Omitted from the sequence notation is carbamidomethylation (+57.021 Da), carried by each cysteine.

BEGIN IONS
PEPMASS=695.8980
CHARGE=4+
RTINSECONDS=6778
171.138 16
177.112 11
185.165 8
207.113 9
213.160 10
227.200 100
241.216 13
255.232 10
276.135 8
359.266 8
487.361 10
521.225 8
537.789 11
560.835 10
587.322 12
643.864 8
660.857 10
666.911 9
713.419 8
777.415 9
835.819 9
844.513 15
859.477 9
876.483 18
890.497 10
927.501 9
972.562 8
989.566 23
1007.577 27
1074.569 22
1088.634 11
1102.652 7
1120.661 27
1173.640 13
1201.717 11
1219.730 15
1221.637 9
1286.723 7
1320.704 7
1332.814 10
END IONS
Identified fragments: {"213.16": "y2-H2O", "276.14": "b3", "359.27": "y3", "487.36": "y4", "521.23": "internal LYDE", "537.79": "b11++", "560.84": "y9++", "666.91": "y11++", "835.82": "y23+++", "844.51": "y7", "859.48": "b8", "989.57": "y8-H2O", "1007.58": "y8", "1074.57": "b11", "1102.65": "y9-H2O", "1120.66": "y9", "1201.72": "y10-H2O", "1219.73": "y10", "1332.81": "y11"}
Best candidate: GAFSNILRGTGGAFVLVLYDEIKKVL, strong
Theoretical neutral mass: 2779.5636 Da; Intensity explained: 45%; Bonds covered: 10 of 25; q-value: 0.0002; From protein: ADP,ATP carrier protein (sesB, Q26365); Protein positions: 287-312; Protein's organism: Drosophila melanogaster; Measured neutral mass: 2779.563 Da

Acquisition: Derived from Drosophila melanogaster. Ovaries lysed in SDS, acetone precipitated, urea denatured, reduced, alkylated, trypsin digested; biotinylated peptides enriched on streptavidin beads and eluted with acetonitrile/TFA; label-free LC-MS/MS on Orbitrap Eclipse. Digestion was done with trypsin. Instrument = Orbitrap Eclipse; fragmentation = HCD.